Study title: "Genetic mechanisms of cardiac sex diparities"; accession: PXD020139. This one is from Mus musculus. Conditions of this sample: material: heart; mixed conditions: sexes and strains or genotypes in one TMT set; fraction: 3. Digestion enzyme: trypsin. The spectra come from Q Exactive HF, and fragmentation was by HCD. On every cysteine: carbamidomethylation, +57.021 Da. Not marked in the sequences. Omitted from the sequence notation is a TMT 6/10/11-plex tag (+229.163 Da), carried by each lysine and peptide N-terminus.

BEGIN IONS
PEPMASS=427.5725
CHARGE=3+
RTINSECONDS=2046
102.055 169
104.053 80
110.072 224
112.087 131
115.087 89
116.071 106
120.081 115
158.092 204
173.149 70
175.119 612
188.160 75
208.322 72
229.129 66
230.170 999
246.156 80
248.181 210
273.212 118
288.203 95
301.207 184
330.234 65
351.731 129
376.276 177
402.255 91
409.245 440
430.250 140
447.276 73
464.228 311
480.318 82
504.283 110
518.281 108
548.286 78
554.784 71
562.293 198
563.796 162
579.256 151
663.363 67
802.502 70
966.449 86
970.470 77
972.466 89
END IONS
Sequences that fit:
1. KDDMSAR, probability 95%
From protein: LIM and calponin homology domains-containing protein 1 (Limch1, Q3UH68)
Species: Mus musculus
Observed mass: 1279.696 Da
Order not shown by the fragments: K1-D2, M4-S5
Peak assignments:
104.053,imm. M
112.087,imm. R-NH3
158.092,y1-NH3
175.119,y1
229.129,y2-NH3
230.170,cleaved tag
246.156,y2
351.731,b2++
409.245,b3++
464.228,y4
518.281,b5++
579.256,y5